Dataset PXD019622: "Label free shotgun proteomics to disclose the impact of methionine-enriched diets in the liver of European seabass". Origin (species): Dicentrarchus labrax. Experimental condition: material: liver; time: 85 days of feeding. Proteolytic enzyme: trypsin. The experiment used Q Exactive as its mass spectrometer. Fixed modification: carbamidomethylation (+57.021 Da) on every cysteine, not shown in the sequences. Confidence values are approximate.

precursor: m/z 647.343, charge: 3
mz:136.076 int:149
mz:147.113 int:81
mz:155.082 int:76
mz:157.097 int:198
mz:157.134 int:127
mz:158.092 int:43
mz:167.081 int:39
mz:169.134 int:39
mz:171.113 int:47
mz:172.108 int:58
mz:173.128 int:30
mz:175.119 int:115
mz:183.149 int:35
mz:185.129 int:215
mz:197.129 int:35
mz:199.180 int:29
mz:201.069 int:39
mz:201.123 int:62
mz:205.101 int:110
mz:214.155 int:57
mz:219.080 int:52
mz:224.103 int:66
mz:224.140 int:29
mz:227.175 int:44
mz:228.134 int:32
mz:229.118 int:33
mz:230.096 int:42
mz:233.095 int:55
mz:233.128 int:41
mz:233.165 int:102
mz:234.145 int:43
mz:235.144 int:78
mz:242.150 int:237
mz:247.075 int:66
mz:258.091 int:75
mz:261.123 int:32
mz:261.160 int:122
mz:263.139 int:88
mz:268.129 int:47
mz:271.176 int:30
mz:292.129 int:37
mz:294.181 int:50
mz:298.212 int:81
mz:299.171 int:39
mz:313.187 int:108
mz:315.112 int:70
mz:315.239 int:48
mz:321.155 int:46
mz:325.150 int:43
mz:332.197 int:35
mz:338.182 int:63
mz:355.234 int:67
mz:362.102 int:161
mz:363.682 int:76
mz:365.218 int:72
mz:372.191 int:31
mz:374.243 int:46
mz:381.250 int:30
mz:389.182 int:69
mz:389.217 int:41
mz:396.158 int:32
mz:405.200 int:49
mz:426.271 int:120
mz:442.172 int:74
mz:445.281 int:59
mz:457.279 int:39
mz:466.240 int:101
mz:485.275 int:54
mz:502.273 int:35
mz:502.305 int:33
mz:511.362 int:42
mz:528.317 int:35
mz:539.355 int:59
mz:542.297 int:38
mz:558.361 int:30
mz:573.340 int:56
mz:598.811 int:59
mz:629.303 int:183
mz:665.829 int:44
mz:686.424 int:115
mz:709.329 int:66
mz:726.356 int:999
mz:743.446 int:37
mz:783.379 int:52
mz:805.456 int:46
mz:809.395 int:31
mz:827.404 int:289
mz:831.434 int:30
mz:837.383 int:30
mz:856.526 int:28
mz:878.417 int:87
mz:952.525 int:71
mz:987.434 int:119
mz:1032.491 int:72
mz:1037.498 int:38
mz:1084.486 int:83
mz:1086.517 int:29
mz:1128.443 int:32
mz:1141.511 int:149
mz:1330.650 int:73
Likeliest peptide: LALQIFLGPCTPYQYR
Est. probability: 0.99
Other possibilities: none
Calculated monoisotopic mass: 1939.0026 Da
Bonds covered: 14 of 15
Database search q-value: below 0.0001
Protein's organism: Dicentrarchus labrax
Measured neutral mass: 1939.007 Da
Order taken from the database: L1-A2
Labelled peaks:
136.08 → Y immonium
155.08 → internal-GP
157.13 → a2
158.09 → y1-NH3
171.11 → internal-LG
175.12 → y1
185.13 → b2
214.16 → internal-LQ-CO
230.10 → internal-PC-CO
233.13 → internal-PY-CO
233.17 → internal-IF-CO
242.15 → internal-LQ
258.09 → internal-PC
261.12 → internal-PY
261.16 → internal-IF
292.13 → internal-YQ
298.21 → b3
313.19 → internal-ALQ
315.11 → internal-GPC
321.16 → y2-NH3
338.18 → y2
355.23 → internal-LQI
363.68 → y5²⁺
374.24 → internal-IFL
389.18 → internal-PYQ
389.22 → internal-QIF
405.20 → y6-H2O²⁺
426.27 → b4
466.24 → y3
502.31 → internal-LQIF
511.36 → a5
539.36 → b5
629.30 → y4
686.42 → b6
709.33 → y5-NH3
726.36 → y5
809.40 → y6-H2O
827.40 → y6
856.53 → b8
987.43 → y7
1084.49 → y8
1141.51 → y9